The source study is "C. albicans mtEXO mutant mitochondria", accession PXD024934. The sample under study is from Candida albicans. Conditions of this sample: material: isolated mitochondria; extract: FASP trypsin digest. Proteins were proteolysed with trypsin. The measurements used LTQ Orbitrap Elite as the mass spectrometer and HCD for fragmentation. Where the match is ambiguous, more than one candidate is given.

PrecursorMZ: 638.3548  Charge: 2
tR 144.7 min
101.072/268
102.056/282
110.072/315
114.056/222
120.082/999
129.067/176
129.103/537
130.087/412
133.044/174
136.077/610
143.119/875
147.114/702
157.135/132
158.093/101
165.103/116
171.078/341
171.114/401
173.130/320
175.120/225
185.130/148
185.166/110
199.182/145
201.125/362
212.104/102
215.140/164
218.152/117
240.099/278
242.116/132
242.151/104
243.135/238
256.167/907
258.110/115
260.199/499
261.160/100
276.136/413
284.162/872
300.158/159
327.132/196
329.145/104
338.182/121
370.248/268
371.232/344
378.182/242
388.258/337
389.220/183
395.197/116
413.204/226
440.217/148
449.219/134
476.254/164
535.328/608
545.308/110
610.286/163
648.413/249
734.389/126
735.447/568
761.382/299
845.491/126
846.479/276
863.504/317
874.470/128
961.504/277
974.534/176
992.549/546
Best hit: (+42.01)-AGLEQSLFQLK
Estimated probability: 99%
Modified residues: acetylation on the N-terminus; Formula: C58H94N14O18; Precursor mass error: +6.3 ppm; Backbone bonds with an ion: 10 of 10; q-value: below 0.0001; Precursor neutral mass: 1274.695 Da
Fragment ions:
147.114  y1
260.199  y2
388.258  y3
535.328  y4
648.413  y5
735.447  y6
863.504  y7
992.549  y8
114.056  b1
171.078  b2
284.162  b3
413.204  b4
129.103  y1-H2O
130.087  y1-NH3
370.248  y3-H2O
371.232  y3-NH3
845.491  y7-H2O
846.479  y7-NH3
974.534  y8-H2O
395.197  b4-H2O
610.286  b6-H2O
256.167  a3
143.119  int(GL-CO)
171.114  int(GL)
173.130  int(SL-CO)
201.125  int(SL)
215.140  int(LE-CO)
240.099  int(EQ-H2O)
242.151  int(QL)
243.135  int(LE)
258.110  int(EQ)
261.160  int(LF)
276.136  int(FQ)
300.158  int(GLE)
389.220  int(LFQ)
476.254  int(QSLF)
101.072  imm. Q
102.056  imm. E
120.082  imm. F